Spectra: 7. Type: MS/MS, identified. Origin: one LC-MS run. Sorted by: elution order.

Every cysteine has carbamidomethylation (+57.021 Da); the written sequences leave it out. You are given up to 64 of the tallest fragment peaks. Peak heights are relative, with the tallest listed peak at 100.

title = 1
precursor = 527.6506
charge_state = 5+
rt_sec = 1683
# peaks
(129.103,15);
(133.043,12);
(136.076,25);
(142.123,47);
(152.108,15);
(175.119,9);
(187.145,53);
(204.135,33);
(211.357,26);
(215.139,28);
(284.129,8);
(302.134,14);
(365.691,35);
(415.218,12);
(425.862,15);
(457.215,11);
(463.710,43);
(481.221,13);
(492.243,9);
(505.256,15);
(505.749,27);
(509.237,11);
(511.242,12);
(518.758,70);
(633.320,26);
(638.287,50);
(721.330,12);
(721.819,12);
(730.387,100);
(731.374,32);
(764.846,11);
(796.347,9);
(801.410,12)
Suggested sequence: LTPGYHGFHVHENPSCAPGEKDGK
Confidence: 90%
Molecular formula: C115H168N34O36S; Error: +3.2 ppm; Cleavages seen: 8 of 23; Observed mass: 2633.217 Da
Assigned peaks: 204.14 y2 | 633.32 y6 | 730.39 y7 | 365.69 y7++ | 801.41 y8 | 481.22 y9++ | 509.24 y14+++ | 215.14 b2 | 505.75 b9++ | 129.10 y1-H2O | 302.13 y3-NH3 | 187.15 a2 | 133.04 imm C(cam) | 136.08 imm Y

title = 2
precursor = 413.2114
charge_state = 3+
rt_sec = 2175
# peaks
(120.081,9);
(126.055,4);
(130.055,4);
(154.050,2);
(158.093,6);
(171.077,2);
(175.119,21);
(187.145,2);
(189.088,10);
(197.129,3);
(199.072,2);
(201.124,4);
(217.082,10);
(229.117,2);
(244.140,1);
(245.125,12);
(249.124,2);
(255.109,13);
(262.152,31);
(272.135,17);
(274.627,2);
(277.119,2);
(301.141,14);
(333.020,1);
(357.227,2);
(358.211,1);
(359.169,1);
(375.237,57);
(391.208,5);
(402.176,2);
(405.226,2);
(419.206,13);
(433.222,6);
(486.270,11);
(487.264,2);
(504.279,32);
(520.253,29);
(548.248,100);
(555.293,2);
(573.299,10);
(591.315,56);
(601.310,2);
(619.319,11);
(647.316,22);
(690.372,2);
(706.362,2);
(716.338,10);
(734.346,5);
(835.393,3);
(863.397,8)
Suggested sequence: DRFEVSEISR
Confidence: 99%
Molecular formula: C52H84N16O19; Error: +2.0 ppm; Cleavages seen: 8 of 9; Observed mass: 1236.612 Da
Assigned peaks: 175.12 y1 | 262.15 y2 | 375.24 y3 | 504.28 y4 | 591.32 y5 | 690.37 y6 | 272.14 b2 | 419.21 b3 | 548.25 b4 | 274.63 b4++ | 647.32 b5 | 734.35 b6 | 863.40 b7 | 158.09 y1-NH3 | 245.13 y2-NH3 | 357.23 y3-H2O | 358.21 y3-NH3 | 486.27 y4-H2O | 573.30 y5-H2O | 255.11 b2-NH3 | 402.18 b3-NH3 | 716.34 b6-H2O | 359.17 b6-NH3++ | 244.14 a2 | 391.21 a3 | 520.25 a4 | 619.32 a5 | 835.39 a7 | 189.09 internal SE-CO | 199.07 internal SE-H2O | 201.12 internal IS | 217.08 internal SE | 229.12 internal EV | 249.12 internal FE-CO | 277.12 internal FE | 433.22 internal RFE | 120.08 imm F

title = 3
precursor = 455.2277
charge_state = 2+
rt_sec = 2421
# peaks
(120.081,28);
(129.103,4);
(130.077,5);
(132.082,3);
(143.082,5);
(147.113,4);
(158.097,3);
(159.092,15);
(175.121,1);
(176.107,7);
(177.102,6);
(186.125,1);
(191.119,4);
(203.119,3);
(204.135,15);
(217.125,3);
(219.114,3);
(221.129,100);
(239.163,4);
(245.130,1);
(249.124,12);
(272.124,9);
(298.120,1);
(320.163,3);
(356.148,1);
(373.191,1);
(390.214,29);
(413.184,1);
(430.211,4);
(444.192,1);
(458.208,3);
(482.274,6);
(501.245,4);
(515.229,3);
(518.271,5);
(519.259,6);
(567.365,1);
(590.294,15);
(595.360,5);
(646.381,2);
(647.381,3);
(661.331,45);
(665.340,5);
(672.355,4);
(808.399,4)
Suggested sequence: TFAAEWGK
Confidence: 99%
Molecular formula: C43H60N10O12; Error: +1.8 ppm; Cleavages seen: 7 of 7; Observed mass: 908.441 Da
Assigned peaks: 147.11 y1 | 204.14 y2 | 390.21 y3 | 519.26 y4 | 590.29 y5 | 661.33 y6 | 808.40 y7 | 249.12 b2 | 320.16 b3 | 129.10 y1-H2O | 186.13 y2-H2O | 501.25 y4-H2O | 373.19 b4-H2O | 221.13 a2 | 143.08 internal AA | 191.12 internal FA-CO | 219.11 internal FA | 272.12 internal AAE | 120.08 imm F | 159.09 imm W

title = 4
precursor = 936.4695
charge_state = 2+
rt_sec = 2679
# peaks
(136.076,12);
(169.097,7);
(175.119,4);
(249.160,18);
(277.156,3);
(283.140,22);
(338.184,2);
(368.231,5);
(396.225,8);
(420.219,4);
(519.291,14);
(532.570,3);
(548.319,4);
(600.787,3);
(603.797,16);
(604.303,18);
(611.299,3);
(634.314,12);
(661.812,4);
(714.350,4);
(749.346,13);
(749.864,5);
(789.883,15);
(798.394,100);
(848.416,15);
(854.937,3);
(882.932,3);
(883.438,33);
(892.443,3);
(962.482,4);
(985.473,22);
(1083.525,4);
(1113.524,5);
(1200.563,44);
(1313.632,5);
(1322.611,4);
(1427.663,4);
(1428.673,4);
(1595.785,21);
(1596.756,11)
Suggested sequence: YLPANISQHVDDVTGSR
Confidence: 99%
Molecular formula: C80H126N24O28; Error: +3.8 ppm; Cleavages seen: 14 of 16; Observed mass: 1870.924 Da
Assigned peaks: 175.12 y1 | 420.22 y4 | 519.29 y5 | 634.31 y6 | 749.35 y7 | 848.42 y8 | 985.47 y9 | 1113.52 y10 | 1200.56 y11 | 600.79 y11++ | 1313.63 y12 | 714.35 y13++ | 749.86 y14++ | 1595.79 y15 | 798.39 y15++ | 854.94 y16++ | 277.16 b2 | 789.88 y15-NH3++ | 611.30 b11-NH3++ | 249.16 a2 | 169.10 internal PA | 283.14 internal PAN | 396.23 internal LPAN | 136.08 imm Y

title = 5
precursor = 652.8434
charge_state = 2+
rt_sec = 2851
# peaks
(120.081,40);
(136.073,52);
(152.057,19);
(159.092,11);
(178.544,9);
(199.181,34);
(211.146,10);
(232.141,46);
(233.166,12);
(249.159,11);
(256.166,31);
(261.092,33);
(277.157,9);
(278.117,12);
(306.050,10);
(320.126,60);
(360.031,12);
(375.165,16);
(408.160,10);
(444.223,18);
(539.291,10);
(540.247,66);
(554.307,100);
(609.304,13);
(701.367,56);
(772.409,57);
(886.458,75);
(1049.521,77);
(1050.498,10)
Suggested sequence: AAIYNAFPNARP
Confidence: 90%
Molecular formula: C60H89N17O16; Error: +3.8 ppm; Cleavages seen: 5 of 11; Observed mass: 1303.672 Da
Assigned peaks: 554.31 y5 | 701.37 y6 | 772.41 y7 | 886.46 y8 | 1049.52 y9 | 256.17 b3 | 249.16 internal IY-CO | 277.16 internal IY | 278.12 internal YN | 120.08 imm F | 136.07 imm Y

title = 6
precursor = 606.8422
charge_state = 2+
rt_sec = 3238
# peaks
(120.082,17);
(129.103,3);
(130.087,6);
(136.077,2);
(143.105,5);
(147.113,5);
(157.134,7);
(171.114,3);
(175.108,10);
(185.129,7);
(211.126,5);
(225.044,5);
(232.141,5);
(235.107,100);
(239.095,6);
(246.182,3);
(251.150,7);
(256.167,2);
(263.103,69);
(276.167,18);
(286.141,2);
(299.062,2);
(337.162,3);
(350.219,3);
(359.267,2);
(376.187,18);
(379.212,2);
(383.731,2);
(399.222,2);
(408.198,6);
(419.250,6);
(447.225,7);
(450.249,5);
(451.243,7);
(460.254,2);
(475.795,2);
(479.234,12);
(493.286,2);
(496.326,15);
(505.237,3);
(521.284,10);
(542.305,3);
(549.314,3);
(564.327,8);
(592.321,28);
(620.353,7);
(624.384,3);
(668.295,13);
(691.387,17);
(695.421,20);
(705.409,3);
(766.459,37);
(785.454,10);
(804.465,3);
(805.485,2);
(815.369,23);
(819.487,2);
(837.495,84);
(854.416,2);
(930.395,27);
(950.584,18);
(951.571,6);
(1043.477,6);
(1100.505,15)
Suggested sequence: DFIAAAQHLVK
Confidence: 99%
Molecular formula: C56H89N15O15; Error: +3.0 ppm; Cleavages seen: 9 of 10; Observed mass: 1211.670 Da
Assigned peaks: 147.11 y1 | 246.18 y2 | 359.27 y3 | 496.33 y4 | 624.38 y5 | 695.42 y6 | 766.46 y7 | 383.73 y7++ | 837.50 y8 | 419.25 y8++ | 950.58 y9 | 475.80 y9++ | 263.10 b2 | 376.19 b3 | 447.23 b4 | 854.42 b8 | 129.10 y1-H2O | 130.09 y1-NH3 | 235.11 a2 | 157.13 internal IA-CO | 185.13 internal IA | 251.15 internal HL | 256.17 internal IAA | 337.16 internal AQH | 350.22 internal HLV | 379.21 internal QHL | 408.20 internal AAQH | 450.25 internal AQHL | 120.08 imm F
Further peaks fit a co-eluting peptide: LGLDFYNDTR/2 at m/z 607.30, with 171.11 b2 | 276.17 y2 | 399.22 b4 | 505.24 y4 | 815.37 y6 | 930.40 y7 | 1043.48 y8 | 1100.51 y9

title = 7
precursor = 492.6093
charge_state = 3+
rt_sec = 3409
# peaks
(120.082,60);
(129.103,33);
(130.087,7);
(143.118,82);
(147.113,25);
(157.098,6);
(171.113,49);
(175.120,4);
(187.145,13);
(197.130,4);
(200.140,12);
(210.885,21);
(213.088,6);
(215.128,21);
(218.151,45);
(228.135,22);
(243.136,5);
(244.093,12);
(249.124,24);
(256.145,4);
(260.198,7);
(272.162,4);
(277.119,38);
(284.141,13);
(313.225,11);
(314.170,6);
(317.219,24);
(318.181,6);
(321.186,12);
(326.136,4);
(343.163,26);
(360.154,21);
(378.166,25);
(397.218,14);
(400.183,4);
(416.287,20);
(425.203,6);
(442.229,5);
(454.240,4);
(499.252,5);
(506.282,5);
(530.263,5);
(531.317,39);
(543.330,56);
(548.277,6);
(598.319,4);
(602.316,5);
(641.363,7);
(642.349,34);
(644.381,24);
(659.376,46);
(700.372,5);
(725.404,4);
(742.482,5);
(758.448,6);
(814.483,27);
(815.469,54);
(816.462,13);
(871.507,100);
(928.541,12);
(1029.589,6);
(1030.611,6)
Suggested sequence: AVFETLGVQDVVAK
Confidence: 99%
Molecular formula: C67H110N16O21; Error: +2.0 ppm; Cleavages seen: 12 of 13; Observed mass: 1474.806 Da
Assigned peaks: 147.11 y1 | 218.15 y2 | 317.22 y3 | 416.29 y4 | 531.32 y5 | 659.38 y6 | 758.45 y7 | 815.47 y8 | 928.54 y9 | 1029.59 y10 | 171.11 b2 | 318.18 b3 | 548.28 b5 | 129.10 y1-H2O | 130.09 y1-NH3 | 200.14 y2-H2O | 641.36 y6-H2O | 642.35 y6-NH3 | 321.19 y6-H2O++ | 530.26 b5-H2O | 700.37 b7-H2O | 143.12 a2 | 157.10 internal GV | 244.09 internal QD | 249.12 internal FE-CO | 272.16 internal TLG | 277.12 internal FE | 314.17 internal DVV | 343.16 internal VQD | 360.15 internal FET-H2O | 378.17 internal FET | 400.18 internal GVQD | 442.23 internal VQDV | 120.08 imm F
Further peaks fit a co-eluting peptide: IGGITPWLK/2 at m/z 492.80, with 228.14 b3 | 260.20 y2 | 543.33 y4 | 644.38 y5 | 725.40 b7 | 814.48 y7 | 871.51 y8

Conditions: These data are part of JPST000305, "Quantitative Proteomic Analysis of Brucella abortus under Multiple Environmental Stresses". The sample material stems from Brucella abortus. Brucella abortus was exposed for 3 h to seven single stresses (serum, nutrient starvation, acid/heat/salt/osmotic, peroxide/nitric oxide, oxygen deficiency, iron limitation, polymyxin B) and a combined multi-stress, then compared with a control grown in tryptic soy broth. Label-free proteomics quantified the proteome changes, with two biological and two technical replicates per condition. The proteins were cleaved with trypsin. Instrument = Q Exactive.